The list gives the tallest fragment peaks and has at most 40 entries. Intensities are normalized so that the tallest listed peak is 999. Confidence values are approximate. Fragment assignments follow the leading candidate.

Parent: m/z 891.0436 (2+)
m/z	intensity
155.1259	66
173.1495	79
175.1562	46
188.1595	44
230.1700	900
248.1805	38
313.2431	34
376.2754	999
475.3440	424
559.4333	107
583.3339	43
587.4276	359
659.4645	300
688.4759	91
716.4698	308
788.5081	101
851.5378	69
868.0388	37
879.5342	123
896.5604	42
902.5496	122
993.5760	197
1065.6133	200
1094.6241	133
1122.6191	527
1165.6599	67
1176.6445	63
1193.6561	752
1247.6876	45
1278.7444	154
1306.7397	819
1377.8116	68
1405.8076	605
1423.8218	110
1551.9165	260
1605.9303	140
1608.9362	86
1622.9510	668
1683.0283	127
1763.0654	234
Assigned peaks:
376.2754	y1
230.1700	cleaved tag
1306.7397	b7
1193.6561	b6
1405.8076	b8
1122.6191	b5
475.3440	y2
587.4276	b1
716.4698	b2
659.4645	y4
1065.6133	y7
993.5760	b4
1278.7444	a7
1094.6241	a5
879.5342	b3
902.5496	y6
559.4333	a1
788.5081	y5
688.4759	a2
851.5378	a3
1377.8116	a8
1165.6599	a6
Proposed sequence: [TMT6plex]-K[TMT6plex]EYNEALVK[TMT6plex]
ID confidence: 0.99
Alternatives: none in contention
Chemical formula: C73[13C]12H140N15[15N]3O22
Calculated monoisotopic mass: 1780.0703 Da
Matched intensity: 77%
Bonds covered: 8 of 8

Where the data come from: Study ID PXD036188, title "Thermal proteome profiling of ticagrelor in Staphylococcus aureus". The sample under study is from Staphylococcus aureus. Conditions of this sample: tmt mix: ticagrelor doses and temperatures (2D thermal proteome profiling). Protease for the digest: trypsin. Data were collected on Q Exactive.